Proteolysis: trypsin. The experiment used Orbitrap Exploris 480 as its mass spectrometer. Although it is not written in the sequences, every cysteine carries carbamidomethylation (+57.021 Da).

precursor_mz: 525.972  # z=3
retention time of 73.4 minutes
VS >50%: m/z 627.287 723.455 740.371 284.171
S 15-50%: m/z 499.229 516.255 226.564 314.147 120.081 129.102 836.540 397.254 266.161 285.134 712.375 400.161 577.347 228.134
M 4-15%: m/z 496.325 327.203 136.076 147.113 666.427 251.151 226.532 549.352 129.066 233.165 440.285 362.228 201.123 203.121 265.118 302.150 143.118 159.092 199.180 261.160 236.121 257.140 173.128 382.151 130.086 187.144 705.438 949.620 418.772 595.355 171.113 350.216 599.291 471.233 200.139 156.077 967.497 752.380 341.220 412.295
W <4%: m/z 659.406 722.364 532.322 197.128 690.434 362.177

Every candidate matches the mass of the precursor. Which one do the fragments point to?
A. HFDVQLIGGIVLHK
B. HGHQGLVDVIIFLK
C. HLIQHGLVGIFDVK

A fits best. Count of matched b and y ions: 17 for A, 1 for B and 2 for C.

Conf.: 99%
Peak identities: b5 627.29 | y7 723.46 | b6 740.37 | y2 284.17 | b4 499.23 | b5^2 314.15 | imm(F) 120.08 | y1-H2O 129.10 | y8 836.54 | y3 397.25 | y2-H2O 266.16 | b2 285.13 | a6 712.38 | b3 400.16 | int VQ 228.13 | y4 496.33 | int GGIV 327.20 | y1 147.11 | y6 666.43 | int LH 251.15 | y7^2 362.23 | int IG-CO 143.12 | a2 257.14 | b3-H2O 382.15 | y1-NH3 130.09 | y9 949.62 | y8^2 418.77 | int IG 171.11 | int VLH 350.22 | a5 599.29 | a4 471.23 | int VQ-CO 200.14 | b9 967.50 | int VQL 341.22 | b6-H2O 722.36 | b6-NH3^2 362.18